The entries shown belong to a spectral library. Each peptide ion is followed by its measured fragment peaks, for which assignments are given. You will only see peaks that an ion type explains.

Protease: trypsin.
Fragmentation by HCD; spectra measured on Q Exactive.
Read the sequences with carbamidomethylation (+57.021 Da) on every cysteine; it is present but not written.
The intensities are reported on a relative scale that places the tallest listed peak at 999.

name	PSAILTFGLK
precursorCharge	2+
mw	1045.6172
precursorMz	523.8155
|| peak_mz || rel. int. || Ion ||
|| 157.10 || 999 || a2 ||
|| 120.08 || 919 || imm(F) ||
|| 147.11 || 715 || y1 ||
|| 199.18 || 701 || int IL-CO ||
|| 129.10 || 604 || y1-H2O ||
|| 949.57 || 601 || y9 ||
|| 130.09 || 565 || y1-NH3 ||
|| 185.09 || 550 || b2 ||
|| 256.13 || 538 || b3 ||
|| 238.12 || 446 || b3-H2O ||
|| 862.54 || 442 || y8 ||
|| 167.08 || 439 || b2-H2O ||
|| 678.42 || 438 || y6 ||
|| 317.22 || 406 || y3 ||
|| 565.33 || 390 || y5 ||
|| 157.13 || 344 || int AI-CO ||
|| 464.29 || 313 || y4 ||
|| 227.17 || 284 || int IL ||
|| 185.13 || 260 || int AI ||
|| 341.22 || 208 || a4 ||
|| 260.20 || 202 || y2 ||
|| 272.16 || 168 || int SAI ||
|| 143.12 || 146 || int GL-CO ||
|| 215.14 || 123 || int LT ||
|| 419.23 || 117 || int LTFG ||
|| 221.13 || 117 || int TF-CO ||
|| 249.12 || 105 || int TF ||
|| 197.13 || 104 || int LT-H2O ||
|| 159.08 || 101 || int SA ||
|| 171.11 || 100 || int GL ||
|| 242.19 || 91 || y2-H2O ||
|| 306.14 || 85 || int TFG ||
|| 369.21 || 82 || b4 ||
$$$$
ID confidence: 99%

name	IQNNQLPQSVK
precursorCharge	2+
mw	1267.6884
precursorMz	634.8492
|| peak_mz || rel. int. || Ion ||
|| 558.32 || 999 || y5 ||
|| 129.10 || 572 || y1-H2O ||
|| 242.15 || 462 || b2 ||
|| 1027.55 || 311 || y9 ||
|| 147.11 || 295 || y1 ||
|| 225.12 || 228 || b2-NH3 ||
|| 226.12 || 221 || int PQ ||
|| 671.41 || 216 || y6 ||
|| 333.21 || 190 || y3 ||
|| 357.15 || 177 || int QNN ||
|| 130.09 || 146 || y1-NH3 ||
|| 187.11 || 124 || int SV ||
|| 313.15 || 119 || int PQS ||
|| 101.07 || 118 || imm(Q) ||
|| 243.11 || 108 || int QN ||
|| 470.23 || 106 || b4 ||
|| 581.26 || 97 || b5-NH3 ||
|| 295.14 || 93 || int PQS-H2O ||
|| 229.09 || 85 || int NN ||
|| 569.30 || 85 || y10-H2O²⁺ ||
|| 412.22 || 77 || int PQSV ||
|| 356.19 || 67 || b3 ||
|| 782.43 || 66 || y7-NH3 ||
|| 246.18 || 66 || y2 ||
|| 453.21 || 64 || b4-NH3 ||
|| 540.31 || 62 || y5-H2O ||
|| 169.10 || 61 || int SV-H2O ||
$$$$
ID confidence: 99%

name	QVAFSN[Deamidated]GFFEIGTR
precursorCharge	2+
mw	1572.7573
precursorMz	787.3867
|| peak_mz || rel. int. || Ion ||
|| 120.08 || 999 || imm(F) ||
|| 200.14 || 572 || a2 ||
|| 926.47 || 333 || y8 ||
|| 228.13 || 303 || b2 ||
|| 1128.53 || 242 || y10 ||
|| 299.17 || 224 || b3 ||
|| 446.27 || 179 || y4 ||
|| 210.12 || 177 || b2-H2O ||
|| 1041.50 || 168 || y9 ||
|| 282.14 || 151 || b3-NH3 ||
|| 333.19 || 149 || y3 ||
|| 281.16 || 145 || b3-H2O ||
|| 175.12 || 130 || y1 ||
|| 1346.64 || 129 || y12 ||
|| 101.07 || 124 || a1 ||
|| 778.39 || 107 || parent-H2O²⁺ ||
|| 211.11 || 103 || b2-NH3 ||
|| 143.12 || 91 || int VA-CO ||
|| 191.12 || 88 || int AF-CO ||
|| 722.38 || 83 || y6 ||
|| 207.11 || 75 || int FS-CO ||
|| 869.44 || 66 || y7 ||
|| 219.11 || 60 || int AF ||
|| 102.06 || 56 || imm(E) ||
|| 300.15 || 56 || int EIG ||
|| 235.11 || 55 || int FS ||
|| 630.29 || 53 || b6-H2O ||
|| 575.31 || 48 || y5 ||
|| 171.11 || 45 || int VA ||
|| 277.12 || 45 || int FE ||
|| 158.09 || 43 || y1-NH3 ||
|| 428.23 || 35 || b4-H2O ||
$$$$
ID confidence: 99%

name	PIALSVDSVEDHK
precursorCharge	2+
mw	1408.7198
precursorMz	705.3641
|| peak_mz || rel. int. || Ion ||
|| 183.15 || 999 || a2 ||
|| 282.18 || 581 || b3 ||
|| 211.14 || 489 || b2 ||
|| 284.17 || 226 || y2 ||
|| 1015.46 || 208 || y9 ||
|| 129.10 || 201 || y1-H2O ||
|| 110.07 || 168 || imm(H) ||
|| 157.13 || 163 || int IA-CO ||
|| 1199.59 || 159 || y11 ||
|| 185.13 || 112 || int IA ||
|| 266.16 || 108 || y2-H2O ||
|| 147.11 || 91 || y1 ||
|| 367.27 || 91 || a4 ||
|| 829.36 || 75 || y7 ||
|| 130.09 || 72 || y1-NH3 ||
|| 714.33 || 71 || y6 ||
|| 395.26 || 69 || b4 ||
|| 1128.54 || 66 || y10 ||
|| 928.42 || 62 || y8 ||
|| 187.11 || 62 || int SV ||
|| 159.11 || 53 || int SV-CO ||
|| 528.24 || 52 || y4 ||
|| 253.09 || 49 || int DH ||
|| 997.45 || 46 || y9-H2O ||
|| 399.20 || 46 || y3 ||
|| 508.24 || 41 || y9²⁺ ||
|| 482.30 || 37 || b5 ||
|| 381.19 || 35 || y3-H2O ||
|| 201.12 || 34 || int LS ||
|| 1182.56 || 34 || y11-NH3 ||
|| 225.10 || 34 || int DH-CO ||
|| 272.16 || 30 || int ALS ||
$$$$
ID confidence: 99%

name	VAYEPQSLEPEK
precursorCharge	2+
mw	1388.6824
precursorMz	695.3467
|| peak_mz || rel. int. || Ion ||
|| 136.07 || 999 || imm(Y) ||
|| 927.47 || 415 || y8 ||
|| 373.21 || 315 || y3 ||
|| 464.24 || 300 || y8²⁺ ||
|| 171.11 || 262 || b2 ||
|| 143.12 || 205 || a2 ||
|| 293.11 || 202 || int YE ||
|| 226.12 || 178 || int PQ ||
|| 265.12 || 169 || int YE-CO ||
|| 334.17 || 165 || b3 ||
|| 555.27 || 157 || int PQSLE ||
|| 207.11 || 111 || int AY-CO ||
|| 235.11 || 108 || int AY ||
|| 702.36 || 106 || y6 ||
|| 227.10 || 80 || int EP ||
|| 147.11 || 73 || y1 ||
|| 313.15 || 73 || int PQS ||
|| 129.10 || 68 || y1-H2O ||
|| 484.24 || 62 || y4-H2O ||
|| 502.25 || 53 || y4 ||
|| 364.15 || 39 || int AYE ||
|| 426.23 || 38 || int PQSL ||
|| 258.14 || 38 || y2-H2O ||
|| 276.15 || 37 || y2 ||
|| 455.73 || 37 || y8-NH3²⁺ ||
|| 199.11 || 31 || int EP-CO ||
|| 813.39 || 31 || y7-NH3 ||
|| 130.09 || 29 || y1-NH3 ||
|| 615.33 || 29 || y5 ||
|| 198.12 || 25 || int PQ-CO ||
|| 201.12 || 22 || int SL ||
|| 830.42 || 21 || y7 ||
|| 355.20 || 20 || y3-H2O ||
|| 520.25 || 20 || y9-NH3²⁺ ||
|| 455.23 || 19 || y8-H2O²⁺ ||
$$$$
ID confidence: 99%